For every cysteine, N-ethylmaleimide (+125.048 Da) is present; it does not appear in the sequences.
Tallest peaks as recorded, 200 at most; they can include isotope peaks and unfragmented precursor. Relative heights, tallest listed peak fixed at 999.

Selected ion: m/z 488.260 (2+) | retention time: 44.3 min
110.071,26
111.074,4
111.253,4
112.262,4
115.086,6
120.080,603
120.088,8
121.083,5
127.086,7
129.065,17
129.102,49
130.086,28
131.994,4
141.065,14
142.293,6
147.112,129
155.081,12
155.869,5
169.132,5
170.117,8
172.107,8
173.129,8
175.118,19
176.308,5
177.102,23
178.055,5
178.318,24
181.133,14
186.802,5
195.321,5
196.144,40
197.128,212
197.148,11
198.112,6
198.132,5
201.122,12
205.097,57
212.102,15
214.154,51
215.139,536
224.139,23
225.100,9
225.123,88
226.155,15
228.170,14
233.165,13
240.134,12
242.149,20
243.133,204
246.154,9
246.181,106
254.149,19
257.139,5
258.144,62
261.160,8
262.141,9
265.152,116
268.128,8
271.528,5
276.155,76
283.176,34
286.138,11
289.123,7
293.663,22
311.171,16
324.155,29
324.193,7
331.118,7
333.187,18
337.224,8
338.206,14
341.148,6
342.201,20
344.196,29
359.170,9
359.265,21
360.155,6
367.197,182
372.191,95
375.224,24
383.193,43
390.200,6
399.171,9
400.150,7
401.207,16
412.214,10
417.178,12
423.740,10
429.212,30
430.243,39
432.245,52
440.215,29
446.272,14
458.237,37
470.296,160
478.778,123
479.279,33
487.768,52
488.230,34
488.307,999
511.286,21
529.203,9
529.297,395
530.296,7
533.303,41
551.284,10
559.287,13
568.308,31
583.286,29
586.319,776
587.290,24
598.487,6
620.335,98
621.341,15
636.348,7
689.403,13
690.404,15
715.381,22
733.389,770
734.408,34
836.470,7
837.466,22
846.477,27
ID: ELFGPGVEK - very high, 99%
Mods: none; Calculated monoisotopic mass: 974.5073 Da; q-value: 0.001; Residues the ladder does not order: none
Peak assignments: imm(F) 120.08 | imm(F) isotope 121.08 | internal GP-CO 127.09 | y(1)-H2O 129.10 | y(1)-NH3 130.09 | y(1) 147.11 | internal GP 155.08 | internal FG-CO 177.10 | internal FG 205.10 | internal GPG 212.10 | a(2) 215.14 | b(2)-H2O 225.12 | internal LF-CO 233.17 | b(2) 243.13 | internal PGV 254.15 | y(2)-H2O 258.14 | internal LF 261.16 | y(5)++ 265.15 | internal GVE-H2O 268.13 | y(2) 276.16 | internal GVE 286.14 | y(6)++ 293.66 | internal GPGV 311.17 | internal FGPG 359.17 | y(7)++ 367.20 | b(3)-H2O 372.19 | y(3) 375.22 | internal PGVE 383.19 | b(3) 390.20 | y(8)++ 423.74 | b(4)-H2O 429.21 | y(4) 432.25 | y(5)-H2O 511.29 | y(5) 529.30 | y(5) isotope 530.30 | y(6)-H2O 568.31 | b(6)-H2O 583.29 | y(6) 586.32 | y(7)-H2O 715.38 | y(7) 733.39 | y(8) 846.48
Likely interfering peptide: QILSSLSAR (2+), giving y(1) 175.12 | b(2) 242.15 | y(2) 246.15 | y(3) 333.19 | y(4) 446.27 | y(5) 533.30 | y(6) 620.34

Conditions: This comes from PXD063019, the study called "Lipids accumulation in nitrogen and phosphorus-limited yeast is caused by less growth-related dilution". The study's record names Yarrowia lipolytica and Rhodotorula toruloides. Experimental condition: strain: IFO0880; material: cells; method: label-free data-dependent acquisition, Orbitrap Fusion Lumos. Enzyme: trypsin. The spectra were recorded with HCD fragmentation.